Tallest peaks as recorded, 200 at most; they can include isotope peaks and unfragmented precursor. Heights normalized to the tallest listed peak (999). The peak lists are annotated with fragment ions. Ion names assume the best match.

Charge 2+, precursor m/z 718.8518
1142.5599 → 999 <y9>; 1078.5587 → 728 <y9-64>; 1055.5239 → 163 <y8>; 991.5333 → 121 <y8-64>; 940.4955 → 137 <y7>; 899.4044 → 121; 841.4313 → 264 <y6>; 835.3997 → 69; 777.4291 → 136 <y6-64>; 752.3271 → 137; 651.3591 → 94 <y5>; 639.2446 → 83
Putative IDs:
#1 FFSDVW(kyn)M(ox)LFPK (confidence 80%)
#2 FFSDVW(kyn)MLFP(ox)K (confidence 10%)
Localization is not certain.

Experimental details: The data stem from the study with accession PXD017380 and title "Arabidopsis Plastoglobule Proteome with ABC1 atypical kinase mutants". Taxonomy: Arabidopsis thaliana. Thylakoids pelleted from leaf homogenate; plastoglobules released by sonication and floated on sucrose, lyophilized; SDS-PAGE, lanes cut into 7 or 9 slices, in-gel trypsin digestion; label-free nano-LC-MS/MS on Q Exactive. Conditions of this sample: strain: Col-0; time: 2.5 weeks growth; medium: soil, 16 hour photoperiod. The digesting enzyme was trypsin. MS/MS acquired on Q Exactive.